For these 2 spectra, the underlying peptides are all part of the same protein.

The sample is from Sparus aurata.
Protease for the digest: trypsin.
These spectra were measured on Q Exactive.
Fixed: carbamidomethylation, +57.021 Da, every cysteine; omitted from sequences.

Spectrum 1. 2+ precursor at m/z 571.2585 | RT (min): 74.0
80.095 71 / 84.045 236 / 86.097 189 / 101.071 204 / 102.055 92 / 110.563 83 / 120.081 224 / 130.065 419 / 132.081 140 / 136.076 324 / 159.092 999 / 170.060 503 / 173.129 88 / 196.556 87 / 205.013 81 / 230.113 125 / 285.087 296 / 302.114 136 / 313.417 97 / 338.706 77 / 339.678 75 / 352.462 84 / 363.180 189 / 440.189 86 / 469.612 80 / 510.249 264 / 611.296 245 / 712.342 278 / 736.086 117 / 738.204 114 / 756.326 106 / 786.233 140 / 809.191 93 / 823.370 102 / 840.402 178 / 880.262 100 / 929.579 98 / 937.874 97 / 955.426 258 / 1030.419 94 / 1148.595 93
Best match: WDQTTFMGR - confident, 99%
Peak identities: 84.05 is immonium Q-NH3, 101.07 is immonium Q, 120.08 is immonium F, 159.09 is immonium W, 302.11 is b2, 363.18 is y3, 510.25 is y4, 611.30 is y5, 712.34 is y6, 823.37 is y7-NH3, 840.40 is y7, 955.43 is y8

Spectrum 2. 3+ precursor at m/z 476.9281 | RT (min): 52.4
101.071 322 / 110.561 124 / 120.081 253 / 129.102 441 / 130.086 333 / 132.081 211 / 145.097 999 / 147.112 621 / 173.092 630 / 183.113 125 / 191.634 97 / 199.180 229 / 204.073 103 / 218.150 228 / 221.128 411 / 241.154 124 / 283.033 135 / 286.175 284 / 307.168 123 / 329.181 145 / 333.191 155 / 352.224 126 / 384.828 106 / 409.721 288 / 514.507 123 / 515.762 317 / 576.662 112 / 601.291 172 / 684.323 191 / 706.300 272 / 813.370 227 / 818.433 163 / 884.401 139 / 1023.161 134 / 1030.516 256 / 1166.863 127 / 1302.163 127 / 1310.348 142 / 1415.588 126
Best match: TALLPDSRLDEAK - confident, 99%
Peak identities: 129.10 is y1-H2O, 130.09 is y1-NH3, 145.10 is a2, 147.11 is y1, 173.09 is b2, 218.15 is y2, 286.18 is b3, 329.18 is y3-H2O, 409.72 is y7²⁺, 515.76 is y9²⁺, 818.43 is y7, 1030.52 is y9

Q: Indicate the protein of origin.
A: Sidoreflexin (SFXN2, A0A671X6B9).

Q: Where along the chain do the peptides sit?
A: WDQTTFMGR (13-21), TALLPDSRLDEAK (33-45).

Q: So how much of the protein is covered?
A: They cover 22 of 377 residues (6%).